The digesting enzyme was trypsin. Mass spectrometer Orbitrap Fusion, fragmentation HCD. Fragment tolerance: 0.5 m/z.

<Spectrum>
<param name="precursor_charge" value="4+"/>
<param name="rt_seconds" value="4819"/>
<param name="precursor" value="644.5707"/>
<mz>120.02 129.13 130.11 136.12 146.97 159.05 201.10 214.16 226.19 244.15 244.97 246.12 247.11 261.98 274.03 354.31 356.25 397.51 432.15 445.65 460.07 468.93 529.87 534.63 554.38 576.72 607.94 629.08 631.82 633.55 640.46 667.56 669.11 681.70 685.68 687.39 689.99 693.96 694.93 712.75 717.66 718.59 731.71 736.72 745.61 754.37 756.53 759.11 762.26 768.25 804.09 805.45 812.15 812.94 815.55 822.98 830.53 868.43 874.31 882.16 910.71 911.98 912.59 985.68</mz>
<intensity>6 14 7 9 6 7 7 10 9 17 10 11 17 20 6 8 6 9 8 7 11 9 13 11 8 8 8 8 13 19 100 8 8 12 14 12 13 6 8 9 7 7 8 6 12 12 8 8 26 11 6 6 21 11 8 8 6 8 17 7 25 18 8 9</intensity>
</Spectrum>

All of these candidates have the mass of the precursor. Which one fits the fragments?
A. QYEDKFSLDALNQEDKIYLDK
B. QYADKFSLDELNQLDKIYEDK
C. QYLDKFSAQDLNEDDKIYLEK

Option B, QYADKFSLDELNQLDKIYEDK. Matched b and y ions by option: 9 for A, 18 for B and 10 for C.

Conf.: very strong, 99%
Marked peaks:
Imm-F	120.02
y1-H2O+	129.13
Imm-Y	136.12
y1+	146.97
y2-H2O+	244.15
y2+	261.98
b2-H2O+	274.03
y4+	554.38
y10++	633.55
precursor-H2O++++	640.46
y11++	689.99
b12++	712.75
y12++	754.37
y19+++	762.26
y13++	812.15
y14++	868.43
y15++	911.98
y16++	985.68